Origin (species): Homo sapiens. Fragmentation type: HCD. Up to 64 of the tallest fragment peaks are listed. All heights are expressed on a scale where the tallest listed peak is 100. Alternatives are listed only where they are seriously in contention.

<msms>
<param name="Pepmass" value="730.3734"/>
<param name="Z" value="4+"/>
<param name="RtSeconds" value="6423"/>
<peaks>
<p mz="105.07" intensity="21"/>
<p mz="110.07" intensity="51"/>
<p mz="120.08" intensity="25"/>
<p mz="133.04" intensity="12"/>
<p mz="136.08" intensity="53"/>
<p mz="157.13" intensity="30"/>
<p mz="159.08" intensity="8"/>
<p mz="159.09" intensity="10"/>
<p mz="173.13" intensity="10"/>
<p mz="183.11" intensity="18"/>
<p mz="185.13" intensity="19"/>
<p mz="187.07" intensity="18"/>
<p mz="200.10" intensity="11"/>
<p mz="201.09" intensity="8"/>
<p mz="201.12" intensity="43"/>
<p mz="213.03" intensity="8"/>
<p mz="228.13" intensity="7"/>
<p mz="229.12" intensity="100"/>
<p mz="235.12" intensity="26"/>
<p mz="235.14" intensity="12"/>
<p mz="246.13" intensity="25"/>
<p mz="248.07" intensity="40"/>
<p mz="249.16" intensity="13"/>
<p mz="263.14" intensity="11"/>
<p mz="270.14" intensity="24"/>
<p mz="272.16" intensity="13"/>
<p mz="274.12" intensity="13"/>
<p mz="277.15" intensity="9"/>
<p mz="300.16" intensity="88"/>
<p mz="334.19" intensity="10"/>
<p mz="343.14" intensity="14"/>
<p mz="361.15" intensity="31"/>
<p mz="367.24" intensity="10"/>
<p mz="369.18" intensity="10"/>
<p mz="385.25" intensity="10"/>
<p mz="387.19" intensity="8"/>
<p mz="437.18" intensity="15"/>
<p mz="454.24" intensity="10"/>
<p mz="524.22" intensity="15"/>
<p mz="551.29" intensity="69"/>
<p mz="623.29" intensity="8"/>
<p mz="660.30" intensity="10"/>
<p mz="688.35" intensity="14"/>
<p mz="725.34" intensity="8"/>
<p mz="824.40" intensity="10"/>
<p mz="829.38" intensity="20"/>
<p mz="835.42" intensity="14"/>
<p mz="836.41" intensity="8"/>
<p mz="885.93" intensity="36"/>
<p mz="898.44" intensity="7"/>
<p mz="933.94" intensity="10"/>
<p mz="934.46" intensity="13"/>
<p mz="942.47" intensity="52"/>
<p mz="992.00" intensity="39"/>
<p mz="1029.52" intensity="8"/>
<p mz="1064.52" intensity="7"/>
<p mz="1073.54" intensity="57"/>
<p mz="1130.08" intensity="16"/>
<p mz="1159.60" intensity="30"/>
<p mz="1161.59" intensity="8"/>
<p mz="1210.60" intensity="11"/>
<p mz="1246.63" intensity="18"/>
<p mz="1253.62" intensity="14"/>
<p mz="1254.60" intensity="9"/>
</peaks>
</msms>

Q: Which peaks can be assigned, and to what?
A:
454.24 → y4
551.29 → y5 +P
688.35 → y6 +H
835.42 → y7 +F
1159.60 → y10 +PQV
1246.63 → y11 +S
829.38 → y14^2 +C(+57.02)NH
885.93 → y15^2 +L
942.47 → y16^2 +I
992.00 → y17^2 +V
1073.54 → y18^2 +Y
1130.08 → y19^2 +L
1253.62 → y21^2 +SC(+57.02)
229.12 → b2 +ID
300.16 → b3 +A
660.30 → b6 +LSC(+57.02)
200.10 → y2-H2O
201.09 → y2-NH3
201.12 → a2
272.16 → a3
157.13 → internal AL-CO
159.08 → internal DA-CO
185.13 → internal AL
187.07 → internal DA
228.13 → internal QV
235.12 → internal HP
235.14 → internal YV-CO
246.13 → internal C(+57.02)L-CO
248.07 → internal SC(+57.02)
249.16 → internal LY-CO
263.14 → internal YV
274.12 → internal C(+57.02)L
277.15 → internal LY
334.19 → internal PHV
361.15 → internal LSC(+57.02)
387.19 → internal DALS
437.18 → internal C(+57.02)LY
524.22 → internal SC(+57.02)LY
110.07 → imm H
120.08 → imm F
133.04 → imm C(cam)
136.08 → imm Y

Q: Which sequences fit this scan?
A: IDALSC(+57.02)LYVILC(+57.02)NHSPQVFHPHVQA
Reliability: 90%

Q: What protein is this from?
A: Cullin-associated NEDD8-dissociated protein 1 (CAND1, Q86VP6), residues 495 to 519.

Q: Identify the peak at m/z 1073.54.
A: The peak at m/z 1073.54 is the ion y18^2, which here means the last 18 residues (YVILCNHSPQVFHPHVQA), charge 2+.